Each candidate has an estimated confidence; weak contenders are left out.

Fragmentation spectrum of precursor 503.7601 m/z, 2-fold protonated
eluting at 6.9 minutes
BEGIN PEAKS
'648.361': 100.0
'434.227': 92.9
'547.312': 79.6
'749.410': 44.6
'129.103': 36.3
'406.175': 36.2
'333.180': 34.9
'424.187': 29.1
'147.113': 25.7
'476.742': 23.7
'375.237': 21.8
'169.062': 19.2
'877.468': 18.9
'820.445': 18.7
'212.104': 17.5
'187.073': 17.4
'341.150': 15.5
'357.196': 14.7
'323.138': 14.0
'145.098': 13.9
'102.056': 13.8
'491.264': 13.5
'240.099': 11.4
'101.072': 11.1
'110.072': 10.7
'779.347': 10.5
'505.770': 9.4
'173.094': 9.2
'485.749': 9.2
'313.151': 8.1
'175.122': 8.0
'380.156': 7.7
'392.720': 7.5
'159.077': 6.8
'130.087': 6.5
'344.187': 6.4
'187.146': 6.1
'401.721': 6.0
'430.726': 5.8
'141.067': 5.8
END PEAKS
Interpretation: EGATTITGEK
Posterior probability: 99%
Calculated mass: 1005.4979 Da; Mass error: +7.7 ppm; Matched intensity: 68%; Cleavages seen: 8 of 9; Species: Acididesulfobacillus acetoxydans
Fragment ions: 147.11 y1, 333.18 y3, 434.23 y4, 547.31 y5, 648.36 y6, 749.41 y7, 820.45 y8, 877.47 y9, 187.07 b2, 129.10 y1-H2O, 130.09 y1-NH3, 401.72 y8-H2O++, 430.73 y9-NH3++, 169.06 b2-H2O, 240.10 b3-H2O, 341.15 b4-H2O, 102.06 a1, 159.08 a2, 145.10 int. AT-CO, 173.09 int. AT

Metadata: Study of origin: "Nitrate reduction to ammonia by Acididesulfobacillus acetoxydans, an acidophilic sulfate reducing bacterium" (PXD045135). The biological source of the sample is Acididesulfobacillus acetoxydans. Conditions of this sample: strain: DSM 29876; material: cells; medium: anoxic basal medium with glycerol and yeast extract; time: mid-exponential phase; treatment: sulfate as electron acceptor (20 mM sulfate). Digestion protease: trypsin. Fragmentation: HCD; instrument: Orbitrap Exploris 480.